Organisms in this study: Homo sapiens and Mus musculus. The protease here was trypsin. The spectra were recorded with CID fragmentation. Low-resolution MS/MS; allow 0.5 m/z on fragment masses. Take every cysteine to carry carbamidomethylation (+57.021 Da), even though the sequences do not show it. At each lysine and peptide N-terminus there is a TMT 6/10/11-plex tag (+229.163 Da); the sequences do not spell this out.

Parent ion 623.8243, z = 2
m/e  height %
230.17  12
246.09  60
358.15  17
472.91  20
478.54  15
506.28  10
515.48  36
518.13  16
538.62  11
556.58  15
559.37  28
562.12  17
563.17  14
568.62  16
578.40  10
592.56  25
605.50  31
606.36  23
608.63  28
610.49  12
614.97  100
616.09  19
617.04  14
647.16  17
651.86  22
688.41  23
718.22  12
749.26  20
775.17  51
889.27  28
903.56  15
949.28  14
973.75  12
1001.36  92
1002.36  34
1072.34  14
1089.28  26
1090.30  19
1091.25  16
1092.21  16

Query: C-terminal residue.
Arginine, symbol R.

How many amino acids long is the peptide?
9 residues.

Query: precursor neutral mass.
1245.634 Da; that is (m/z − 1.00728) times 2.

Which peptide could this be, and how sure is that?
QCVASPEAR
Posterior probability: 0.99

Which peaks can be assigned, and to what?
246.09: y2; 358.15: b1; 518.13: b2; 614.97: precursor-H2O(2+); 688.41: b4; 775.17: b5; 889.27: y8; 1001.36: b7; 1002.36: b7 M+1; 1072.34: b8

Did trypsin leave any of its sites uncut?
Missed cleavages: none.